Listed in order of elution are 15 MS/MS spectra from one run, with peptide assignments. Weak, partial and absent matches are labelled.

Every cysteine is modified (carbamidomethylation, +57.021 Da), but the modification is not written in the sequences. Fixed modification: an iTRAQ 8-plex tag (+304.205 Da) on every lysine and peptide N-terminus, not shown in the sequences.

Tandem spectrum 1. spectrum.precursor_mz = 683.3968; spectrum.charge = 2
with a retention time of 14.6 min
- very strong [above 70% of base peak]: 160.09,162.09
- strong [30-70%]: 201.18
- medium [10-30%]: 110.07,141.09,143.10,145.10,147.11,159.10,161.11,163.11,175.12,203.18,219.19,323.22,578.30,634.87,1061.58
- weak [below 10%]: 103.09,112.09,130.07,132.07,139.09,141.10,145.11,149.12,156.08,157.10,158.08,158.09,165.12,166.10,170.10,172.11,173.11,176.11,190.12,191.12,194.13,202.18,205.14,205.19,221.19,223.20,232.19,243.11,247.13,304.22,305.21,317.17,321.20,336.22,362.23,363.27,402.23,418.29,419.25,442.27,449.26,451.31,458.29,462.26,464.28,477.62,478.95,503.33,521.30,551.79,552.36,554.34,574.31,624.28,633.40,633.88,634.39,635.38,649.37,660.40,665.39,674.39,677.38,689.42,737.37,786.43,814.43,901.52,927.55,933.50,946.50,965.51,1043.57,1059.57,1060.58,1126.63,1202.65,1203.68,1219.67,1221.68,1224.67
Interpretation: GSEVHTK, 0.75
Explained peaks: 110.07 Imm-H; 578.30 b3; 305.21 whole tag; 677.38 b4; 451.31 y1; 552.36 y2; 362.23 b1; 814.43 b5; 649.37 a4; 689.42 y3; 449.26 b2; 674.39 parent-H2O++; 786.43 a5

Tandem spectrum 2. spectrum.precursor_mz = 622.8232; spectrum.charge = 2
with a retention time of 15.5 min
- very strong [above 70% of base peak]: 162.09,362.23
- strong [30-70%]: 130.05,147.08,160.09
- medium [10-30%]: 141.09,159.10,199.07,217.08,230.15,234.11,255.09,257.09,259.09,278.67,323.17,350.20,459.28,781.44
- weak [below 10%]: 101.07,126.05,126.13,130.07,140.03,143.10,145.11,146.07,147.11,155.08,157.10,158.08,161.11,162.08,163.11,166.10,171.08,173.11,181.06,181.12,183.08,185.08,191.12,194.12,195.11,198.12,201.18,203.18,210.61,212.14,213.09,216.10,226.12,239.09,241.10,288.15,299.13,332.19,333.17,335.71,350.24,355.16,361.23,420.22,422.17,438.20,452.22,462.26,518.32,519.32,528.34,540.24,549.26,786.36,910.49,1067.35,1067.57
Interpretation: GPPPQETSQ, 0.99
Theoretical neutral mass: 1243.6351 Da
Backbone bonds with an ion: 6 of 8
Organism: Homo sapiens
Residues whose order the peaks leave open: P3-Q5
Explained peaks: 362.23 b1; 147.08 y1; 130.05 y1-NH3; 234.11 y2; 459.28 b2; 217.08 y2-NH3; 323.17 int(PPQ); 781.44 b5; 420.22 int(PPPQ); 528.34 a3; 355.16 int(PQE); 910.49 b6; 101.07 Imm-Q; 786.36 y7; 549.26 int(PPPQE); 216.10 y2-H2O

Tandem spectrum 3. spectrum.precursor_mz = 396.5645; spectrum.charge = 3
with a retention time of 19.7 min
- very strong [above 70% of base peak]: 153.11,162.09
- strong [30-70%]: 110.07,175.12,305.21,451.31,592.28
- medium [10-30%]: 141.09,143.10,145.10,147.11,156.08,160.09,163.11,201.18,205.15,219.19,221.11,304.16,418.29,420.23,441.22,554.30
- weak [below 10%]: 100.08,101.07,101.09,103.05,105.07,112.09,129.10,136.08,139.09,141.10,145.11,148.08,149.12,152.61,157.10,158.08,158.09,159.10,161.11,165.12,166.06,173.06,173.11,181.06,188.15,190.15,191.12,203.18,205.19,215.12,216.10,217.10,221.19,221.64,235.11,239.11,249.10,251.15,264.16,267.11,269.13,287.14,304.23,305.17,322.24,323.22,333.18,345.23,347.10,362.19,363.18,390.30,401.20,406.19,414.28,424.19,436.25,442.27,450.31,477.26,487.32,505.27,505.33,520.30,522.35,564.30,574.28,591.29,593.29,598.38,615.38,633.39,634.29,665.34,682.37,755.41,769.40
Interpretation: ISQIHER as its M+1 isotope, 0.99
Theoretical neutral mass: 1185.6773 Da
Backbone bonds with an ion: 5 of 6
Organism: Homo sapiens
Residues whose order the peaks leave open: S2-Q3
Explained peaks: 110.07 Imm-H; 175.12 y1; 441.22 y3; 418.29 b1; 554.30 y4; 304.16 y2; 221.11 y3++; 101.07 Imm-Q; 487.32 b2-H2O; 769.40 y6; 158.09 y1-NH3; 424.19 y3-NH3; 390.30 a1; 633.39 b3; 665.34 y5-NH3; 112.09 Imm-R-NH3; 442.27 b5++; 615.38 b3-H2O; 287.14 y2-NH3

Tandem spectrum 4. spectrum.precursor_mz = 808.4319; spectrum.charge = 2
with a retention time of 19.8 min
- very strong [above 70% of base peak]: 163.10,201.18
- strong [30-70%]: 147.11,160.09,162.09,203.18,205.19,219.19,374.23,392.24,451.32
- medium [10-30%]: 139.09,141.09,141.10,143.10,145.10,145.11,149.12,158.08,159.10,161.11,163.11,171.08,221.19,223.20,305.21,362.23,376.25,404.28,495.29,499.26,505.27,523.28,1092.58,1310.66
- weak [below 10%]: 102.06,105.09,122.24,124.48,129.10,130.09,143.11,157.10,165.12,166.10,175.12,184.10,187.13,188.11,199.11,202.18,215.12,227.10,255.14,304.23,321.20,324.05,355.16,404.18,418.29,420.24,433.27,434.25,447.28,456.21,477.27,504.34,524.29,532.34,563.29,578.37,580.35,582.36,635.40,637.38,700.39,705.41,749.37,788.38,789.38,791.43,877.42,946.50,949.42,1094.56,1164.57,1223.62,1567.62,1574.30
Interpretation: SMPEQTGEK as its M+1 isotope, 0.99
Theoretical neutral mass: 1613.8544 Da
Backbone bonds with an ion: 7 of 8
Organism: Homo sapiens
Residues whose order the peaks leave open: P3-E4
Explained peaks: 392.24 b1; 451.32 y1; 523.28 b2; 305.21 whole tag; 505.27 b2-H2O; 495.29 a2; 1092.58 y7; 637.38 y3; 749.37 b4; 877.42 b5; 1223.62 y8; 580.35 y2; 102.06 Imm-E

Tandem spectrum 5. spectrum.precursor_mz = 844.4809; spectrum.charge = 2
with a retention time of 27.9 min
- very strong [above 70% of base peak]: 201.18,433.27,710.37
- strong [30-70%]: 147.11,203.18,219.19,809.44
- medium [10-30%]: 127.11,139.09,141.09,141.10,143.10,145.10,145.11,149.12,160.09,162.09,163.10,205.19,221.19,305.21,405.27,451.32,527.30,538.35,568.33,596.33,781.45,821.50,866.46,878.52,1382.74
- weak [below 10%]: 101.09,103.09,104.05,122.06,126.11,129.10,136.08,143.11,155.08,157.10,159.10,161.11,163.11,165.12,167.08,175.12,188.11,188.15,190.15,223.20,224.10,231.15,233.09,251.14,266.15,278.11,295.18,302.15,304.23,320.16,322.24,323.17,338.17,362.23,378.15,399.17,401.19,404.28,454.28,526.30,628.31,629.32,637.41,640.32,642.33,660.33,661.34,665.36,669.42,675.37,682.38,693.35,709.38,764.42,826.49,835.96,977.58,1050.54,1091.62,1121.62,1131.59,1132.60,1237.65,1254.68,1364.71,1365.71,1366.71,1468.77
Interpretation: QYNVGPSVSK as its M+1 isotope, 0.99
Theoretical neutral mass: 1685.9562 Da
Backbone bonds with an ion: 8 of 9
Organism: Homo sapiens
Residues whose order the peaks leave open: P6-S7
Explained peaks: 433.27 b1; 710.37 b3; 809.44 b4; 451.32 y1; 538.35 y2; 878.52 y6; 305.21 whole tag; 596.33 b2; 781.45 a4; 866.46 b5; 568.33 a2; 405.27 a1; 821.50 y5; 682.38 a3; 637.41 y3; 136.08 Imm-Y; 977.58 y7; 693.35 b3-NH3; 1091.62 y8; 1050.54 b7

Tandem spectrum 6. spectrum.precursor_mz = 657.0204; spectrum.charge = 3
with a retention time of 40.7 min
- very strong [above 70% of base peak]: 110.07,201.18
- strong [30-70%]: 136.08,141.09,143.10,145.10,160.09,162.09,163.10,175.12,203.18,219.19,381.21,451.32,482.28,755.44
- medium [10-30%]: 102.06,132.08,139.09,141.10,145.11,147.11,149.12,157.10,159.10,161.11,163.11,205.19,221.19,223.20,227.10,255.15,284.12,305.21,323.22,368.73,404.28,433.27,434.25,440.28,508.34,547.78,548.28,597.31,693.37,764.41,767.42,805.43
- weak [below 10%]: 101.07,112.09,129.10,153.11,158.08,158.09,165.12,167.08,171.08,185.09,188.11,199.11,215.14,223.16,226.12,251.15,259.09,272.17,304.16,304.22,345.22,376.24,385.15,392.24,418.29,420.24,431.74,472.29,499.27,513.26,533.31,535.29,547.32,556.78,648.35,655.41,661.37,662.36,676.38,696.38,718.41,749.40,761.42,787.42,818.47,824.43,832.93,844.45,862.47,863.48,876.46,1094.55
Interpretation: QDLGSPEGIAVDHLGR as its M+1 isotope, 0.95
Theoretical neutral mass: 1967.0379 Da
Backbone bonds with an ion: 10 of 15
Organism: Homo sapiens
Residues whose order the peaks leave open: D2-L3, P6-I9, L14-G15
Explained peaks: 110.07 Imm-H; 482.28 y4; 175.12 y1; 433.27 b1; 597.31 y5; 102.06 Imm-E; 767.42 y7; 805.43 b5; 718.41 b4; 158.09 y1-NH3; 863.48 y8-NH3; 787.42 b5-H2O; 696.38 y6; 345.22 y3; 661.37 b3; 101.07 Imm-Q; 862.47 y8-H2O; 112.09 Imm-R-NH3; 749.40 y7-H2O

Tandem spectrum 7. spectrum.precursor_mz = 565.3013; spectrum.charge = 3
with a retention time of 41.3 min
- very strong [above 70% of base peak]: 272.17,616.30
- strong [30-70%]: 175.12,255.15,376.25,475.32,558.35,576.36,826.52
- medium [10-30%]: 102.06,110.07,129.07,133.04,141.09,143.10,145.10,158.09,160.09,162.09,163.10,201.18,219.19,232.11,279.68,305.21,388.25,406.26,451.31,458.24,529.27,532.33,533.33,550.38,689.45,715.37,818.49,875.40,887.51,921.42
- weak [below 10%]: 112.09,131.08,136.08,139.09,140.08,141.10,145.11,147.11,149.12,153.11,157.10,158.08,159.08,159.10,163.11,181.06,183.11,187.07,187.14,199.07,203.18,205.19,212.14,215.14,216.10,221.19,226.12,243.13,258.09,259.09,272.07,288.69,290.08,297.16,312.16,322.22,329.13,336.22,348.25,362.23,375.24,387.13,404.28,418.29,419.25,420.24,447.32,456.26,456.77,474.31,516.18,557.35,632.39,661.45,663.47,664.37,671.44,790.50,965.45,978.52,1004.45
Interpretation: AVTLECVSAGEPR as its M+1 isotope, 0.99
Theoretical neutral mass: 1691.8819 Da
Backbone bonds with an ion: 11 of 12
Organism: Homo sapiens
Residues whose order the peaks leave open: G10-E11
Explained peaks: 272.17 y2; 616.30 y6; 376.25 b1; 558.35 b3-H2O; 576.36 b3; 255.15 y2-NH3; 475.32 b2; 175.12 y1; 458.24 y4; 133.04 Imm-C(cam); 818.49 b5; 529.27 y5; 715.37 y7; 102.06 Imm-E; 689.45 b4; 875.40 y8; 305.21 whole tag; 158.09 y1-NH3; 129.07 int(AG); 187.14 int(TL-CO); 131.08 int(SA-CO); 671.44 b4-H2O; 447.32 a2; 215.14 int(TL); 159.08 int(SA); 1004.45 y9; 272.07 int(EC-H2O); 348.25 a1; 187.07 int(GE); 243.13 int(LE); 216.10 int(SAG); 112.09 Imm-R-NH3; 978.52 b6; 790.50 a5; 290.08 int(EC); 661.45 a4

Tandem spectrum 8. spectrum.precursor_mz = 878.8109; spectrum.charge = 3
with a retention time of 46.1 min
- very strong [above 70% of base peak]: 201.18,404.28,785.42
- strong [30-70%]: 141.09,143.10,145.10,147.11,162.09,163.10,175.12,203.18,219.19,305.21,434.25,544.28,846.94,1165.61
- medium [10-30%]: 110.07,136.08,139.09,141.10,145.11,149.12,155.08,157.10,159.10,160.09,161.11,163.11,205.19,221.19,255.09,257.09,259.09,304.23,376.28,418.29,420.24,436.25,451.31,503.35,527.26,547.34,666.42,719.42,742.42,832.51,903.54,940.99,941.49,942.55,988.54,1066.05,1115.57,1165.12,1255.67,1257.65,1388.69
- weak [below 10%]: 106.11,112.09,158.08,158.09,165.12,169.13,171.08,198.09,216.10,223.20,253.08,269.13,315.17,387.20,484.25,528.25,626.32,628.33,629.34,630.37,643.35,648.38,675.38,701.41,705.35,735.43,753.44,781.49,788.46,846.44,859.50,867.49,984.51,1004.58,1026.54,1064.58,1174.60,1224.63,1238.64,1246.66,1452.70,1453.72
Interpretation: VVYSPVDGTRPSESIVVPGNTR as its M+1 isotope, 0.99
Theoretical neutral mass: 2632.4127 Da
Backbone bonds with an ion: 11 of 21
Organism: Homo sapiens
Residues whose order the peaks leave open: P5-D7, G8-R10, P11-E13, S14-I15, P18-T21
Explained peaks: 404.28 b1; 785.42 y15++; 175.12 y1; 544.28 y5; 305.21 whole tag; 1115.57 y21++; 503.35 b2; 527.26 y5-NH3; 1255.67 y12; 376.28 a1; 941.49 y18++ M+1; 136.08 Imm-Y; 1066.05 y20++; 742.42 y7; 940.99 y18++; 666.42 b3; 942.55 y9; 112.09 Imm-R-NH3; 984.51 y19++; 628.33 y12++; 158.09 y1-NH3; 643.35 y6; 753.44 b4; 1238.64 y12-NH3; 1064.58 b7; 846.44 b13++; 626.32 y6-NH3; 269.13 int(PGN); 735.43 b4-H2O

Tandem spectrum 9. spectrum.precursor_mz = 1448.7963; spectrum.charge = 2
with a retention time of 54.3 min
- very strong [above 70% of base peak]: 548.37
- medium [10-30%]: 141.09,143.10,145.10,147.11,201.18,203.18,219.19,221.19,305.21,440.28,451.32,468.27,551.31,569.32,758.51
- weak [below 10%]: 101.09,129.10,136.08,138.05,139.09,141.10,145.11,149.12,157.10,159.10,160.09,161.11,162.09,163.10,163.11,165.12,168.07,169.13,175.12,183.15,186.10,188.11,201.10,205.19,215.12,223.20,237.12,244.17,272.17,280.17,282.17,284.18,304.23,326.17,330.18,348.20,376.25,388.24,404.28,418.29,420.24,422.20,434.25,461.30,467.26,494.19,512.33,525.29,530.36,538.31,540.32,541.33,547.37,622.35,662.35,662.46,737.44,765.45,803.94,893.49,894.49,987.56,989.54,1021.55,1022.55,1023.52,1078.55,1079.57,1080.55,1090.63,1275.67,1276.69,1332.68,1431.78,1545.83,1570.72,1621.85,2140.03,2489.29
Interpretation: YTPVQ[+0.9840]QGPVGVNVTYGGDPIPK as its M+1 isotope, 0.60; or YTPVQQ[+0.9840]GPVGVNVTYGGDPIPK as its M+1 isotope, 0.30
Organism: Homo sapiens
Explained peaks under the best match: 548.37 y2; 468.27 b1; 758.51 y4; 569.32 b2; 451.32 y1; 551.31 b2-H2O; 440.28 a1; 765.45 b4; 1022.55 b6; 894.49 b5; 541.33 a2; 530.36 y2-H2O; 1079.57 b7; 157.10 int(VG); 129.10 int(VG-CO); 326.17 int(PVQ[+0.9840]); 1276.69 b9 M+1; 136.08 Imm-Y; 1275.67 b9; 987.56 y7; 1545.83 b12; 1431.78 b11

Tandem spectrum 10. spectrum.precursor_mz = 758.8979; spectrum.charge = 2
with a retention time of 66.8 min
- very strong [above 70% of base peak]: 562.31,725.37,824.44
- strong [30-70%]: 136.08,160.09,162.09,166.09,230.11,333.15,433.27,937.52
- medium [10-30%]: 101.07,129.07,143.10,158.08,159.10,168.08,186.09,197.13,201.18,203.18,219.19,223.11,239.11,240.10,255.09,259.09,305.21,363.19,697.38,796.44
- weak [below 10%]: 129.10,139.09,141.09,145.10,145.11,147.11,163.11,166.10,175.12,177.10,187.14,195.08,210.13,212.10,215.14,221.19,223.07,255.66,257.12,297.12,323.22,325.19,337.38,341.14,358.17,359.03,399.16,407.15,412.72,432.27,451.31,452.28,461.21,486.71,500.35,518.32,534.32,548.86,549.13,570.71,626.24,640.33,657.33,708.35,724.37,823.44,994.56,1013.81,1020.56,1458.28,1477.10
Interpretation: QEYVLTQQGF, 0.99
Theoretical neutral mass: 1515.7876 Da
Backbone bonds with an ion: 7 of 9
Organism: Homo sapiens
Residues whose order the peaks leave open: T6-Q8
Explained peaks: 824.44 b4; 725.37 b3; 562.31 b2; 166.09 y1; 433.27 b1; 136.08 Imm-Y; 937.52 b5; 333.15 y3-H2O; 230.11 int(TQ); 101.07 Imm-Q; 223.11 y2; 697.38 a3; 796.44 a4; 305.21 whole tag; 186.09 int(QG); 197.13 int(LT-H2O); 212.10 int(TQ-H2O); 534.32 a2; 257.12 int(QQ); 461.21 y4-H2O; 215.14 int(LT); 187.14 int(LT-CO); 1020.56 b6-H2O; 708.35 b3-NH3

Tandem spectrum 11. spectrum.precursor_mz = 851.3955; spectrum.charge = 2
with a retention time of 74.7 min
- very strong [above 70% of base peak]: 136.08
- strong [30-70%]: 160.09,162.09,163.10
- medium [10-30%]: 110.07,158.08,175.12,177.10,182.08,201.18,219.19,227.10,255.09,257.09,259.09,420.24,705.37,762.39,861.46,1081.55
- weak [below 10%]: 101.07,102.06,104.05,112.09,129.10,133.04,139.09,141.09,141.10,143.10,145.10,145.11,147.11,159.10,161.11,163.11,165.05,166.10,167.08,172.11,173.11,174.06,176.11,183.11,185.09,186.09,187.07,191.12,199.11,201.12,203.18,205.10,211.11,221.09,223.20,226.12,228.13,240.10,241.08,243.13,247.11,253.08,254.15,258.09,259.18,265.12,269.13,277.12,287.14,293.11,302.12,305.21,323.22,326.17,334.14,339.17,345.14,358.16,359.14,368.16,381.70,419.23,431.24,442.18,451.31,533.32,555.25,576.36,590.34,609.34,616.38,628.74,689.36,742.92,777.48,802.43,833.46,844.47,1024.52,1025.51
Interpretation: DLGDGVYGFEYY, 0.99
Theoretical neutral mass: 1700.7877 Da
Backbone bonds with an ion: 10 of 11
Organism: Homo sapiens
Residues whose order the peaks leave open: F9-E10
Explained peaks: 136.08 Imm-Y; 861.46 b6; 762.39 b5; 420.24 b1; 705.37 b4; 182.08 y1; 1081.55 b8; 345.14 y2; 833.46 a6; 1024.52 b7; 102.06 Imm-E; 533.32 b2; 305.21 whole tag; 590.34 b3; 334.14 int(GFE)

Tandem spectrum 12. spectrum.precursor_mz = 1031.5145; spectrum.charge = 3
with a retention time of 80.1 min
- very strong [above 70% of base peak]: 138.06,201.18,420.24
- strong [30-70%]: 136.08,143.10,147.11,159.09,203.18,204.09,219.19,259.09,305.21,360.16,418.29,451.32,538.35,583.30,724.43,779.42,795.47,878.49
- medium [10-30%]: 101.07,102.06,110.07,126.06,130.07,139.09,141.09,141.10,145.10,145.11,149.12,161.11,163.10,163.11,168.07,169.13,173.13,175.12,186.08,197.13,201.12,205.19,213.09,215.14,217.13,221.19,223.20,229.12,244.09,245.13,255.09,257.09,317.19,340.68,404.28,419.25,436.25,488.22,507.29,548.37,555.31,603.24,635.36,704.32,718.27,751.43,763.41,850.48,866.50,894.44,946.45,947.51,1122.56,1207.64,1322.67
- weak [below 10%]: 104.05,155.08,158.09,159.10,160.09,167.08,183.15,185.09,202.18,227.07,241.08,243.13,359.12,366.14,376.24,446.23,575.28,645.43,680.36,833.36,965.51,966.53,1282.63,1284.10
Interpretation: DYPVVSIEDPFDQDDWAAWSK as its M+1 isotope, 0.98
Theoretical neutral mass: 3090.5072 Da
Backbone bonds with an ion: 14 of 20
Organism: Homo sapiens
Residues whose order the peaks leave open: I7-E8, P10-Q13, D14-W16
Explained peaks: 420.24 b1; 451.32 y1; 538.35 y2; 583.30 b2; 159.09 Imm-W; 779.42 b4; 724.43 y3; 305.21 whole tag; 136.08 Imm-Y; 878.49 b5; 360.16 int(DPF); 795.47 y4; 866.50 y5; 1322.67 b9; 555.31 a2; 947.51 b6-H2O; 101.07 Imm-Q; 751.43 a4; 603.24 int(PFDQD); 102.06 Imm-E; 1207.64 b8; 359.12 int(DQD); 965.51 b6; 1282.63 y8; 680.36 b3

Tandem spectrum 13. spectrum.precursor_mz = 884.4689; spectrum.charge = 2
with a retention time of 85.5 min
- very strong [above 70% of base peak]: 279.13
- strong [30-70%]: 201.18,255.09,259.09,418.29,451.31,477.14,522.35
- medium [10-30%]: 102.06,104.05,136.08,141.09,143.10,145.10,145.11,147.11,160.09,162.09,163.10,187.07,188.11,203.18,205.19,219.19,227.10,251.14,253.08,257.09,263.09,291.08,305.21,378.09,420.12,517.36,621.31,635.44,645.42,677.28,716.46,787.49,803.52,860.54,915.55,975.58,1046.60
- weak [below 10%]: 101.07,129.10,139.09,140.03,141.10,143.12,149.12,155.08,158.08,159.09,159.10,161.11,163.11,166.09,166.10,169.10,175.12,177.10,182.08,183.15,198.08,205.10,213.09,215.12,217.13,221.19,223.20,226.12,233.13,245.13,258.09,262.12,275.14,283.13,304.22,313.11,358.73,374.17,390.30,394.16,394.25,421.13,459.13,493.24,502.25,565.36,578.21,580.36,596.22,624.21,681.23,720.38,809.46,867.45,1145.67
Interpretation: LVQAAQMLQSDPY, 0.99
Theoretical neutral mass: 1766.9180 Da
Backbone bonds with an ion: 10 of 12
Organism: Homo sapiens
Residues whose order the peaks leave open: L8-S10
Explained peaks: 279.13 y2; 418.29 b1; 915.55 b6; 305.21 whole tag; 136.08 Imm-Y; 517.36 b2; 716.46 b4; 645.42 b3; 787.49 b5; 1046.60 b7; 104.05 Imm-M; 101.07 Imm-Q; 390.30 a1; 182.08 y1; 394.16 y3

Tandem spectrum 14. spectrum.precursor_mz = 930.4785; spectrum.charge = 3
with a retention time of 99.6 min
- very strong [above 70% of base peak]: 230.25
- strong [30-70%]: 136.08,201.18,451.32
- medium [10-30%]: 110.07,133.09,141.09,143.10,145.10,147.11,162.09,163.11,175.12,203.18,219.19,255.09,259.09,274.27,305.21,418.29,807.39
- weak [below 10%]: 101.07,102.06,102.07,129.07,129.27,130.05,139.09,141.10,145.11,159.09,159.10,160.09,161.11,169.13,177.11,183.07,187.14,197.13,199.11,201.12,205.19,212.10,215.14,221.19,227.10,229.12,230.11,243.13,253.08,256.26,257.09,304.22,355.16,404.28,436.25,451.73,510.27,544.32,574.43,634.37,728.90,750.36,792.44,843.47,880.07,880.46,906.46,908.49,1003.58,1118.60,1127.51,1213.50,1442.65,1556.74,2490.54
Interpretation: ECGVGVIVTPEQ[+0.9840]IEEAVEAAINR as its M+1 isotope, 0.25; or ECGVGVIVTPEQIEEAVEAAINR as its M+2 isotope, 0.20
The 1 Da shift has two readings: isotope or deamidation.
Explained peaks under the best match: 175.12 y1; 807.39 b5; 102.06 Imm-E; 906.46 b6; 843.47 y8; 1118.60 b8; 750.36 b4; 544.32 y5

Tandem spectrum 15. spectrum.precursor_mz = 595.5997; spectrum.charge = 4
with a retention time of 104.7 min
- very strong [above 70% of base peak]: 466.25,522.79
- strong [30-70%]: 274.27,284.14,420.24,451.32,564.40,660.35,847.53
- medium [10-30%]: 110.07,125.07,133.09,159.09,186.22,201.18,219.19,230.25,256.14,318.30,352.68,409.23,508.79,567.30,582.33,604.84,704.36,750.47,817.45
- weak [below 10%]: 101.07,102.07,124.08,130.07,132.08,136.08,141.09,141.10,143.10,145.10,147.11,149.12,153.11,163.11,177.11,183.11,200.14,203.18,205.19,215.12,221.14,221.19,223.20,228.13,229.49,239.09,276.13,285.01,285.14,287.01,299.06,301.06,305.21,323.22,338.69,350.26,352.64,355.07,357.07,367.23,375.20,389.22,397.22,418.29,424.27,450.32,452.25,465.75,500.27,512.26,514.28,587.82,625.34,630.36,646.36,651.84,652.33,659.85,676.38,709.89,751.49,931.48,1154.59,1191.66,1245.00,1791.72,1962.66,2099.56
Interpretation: DFHINLFQVLPWLK as its M+1 isotope, 0.99
Theoretical neutral mass: 2377.3772 Da
Backbone bonds with an ion: 12 of 13
Organism: Homo sapiens
Residues whose order the peaks leave open: F7-Q8
Explained peaks: 466.25 b5++; 522.79 b6++; 451.32 y1; 660.35 b8++; 564.40 y2; 284.14 int(PW); 420.24 b1; 847.53 y4; 256.14 int(PW-CO); 110.07 Imm-H; 352.68 b3++; 409.23 b4++; 704.36 b3; 567.30 b2; 159.09 Imm-W; 750.47 y3; 817.45 b4; 101.07 Imm-Q; 424.27 y4++; 305.21 whole tag; 709.89 b9++; 512.26 int(FHIN); 931.48 b5; 397.22 int(LPW); 228.13 int(IN); 676.38 a3; 514.28 b6-NH3++; 200.14 int(IN-CO); 367.23 y3-NH3++; 389.22 int(LFQ); 276.13 int(FQ); 651.84 b8-NH3++

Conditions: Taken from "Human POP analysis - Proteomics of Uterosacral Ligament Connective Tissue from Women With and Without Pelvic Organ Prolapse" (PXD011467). Taxonomy: Homo sapiens. The sample: material: uterosacral ligament connective tissue. Digestion was done with trypsin. MS used: Q Exactive.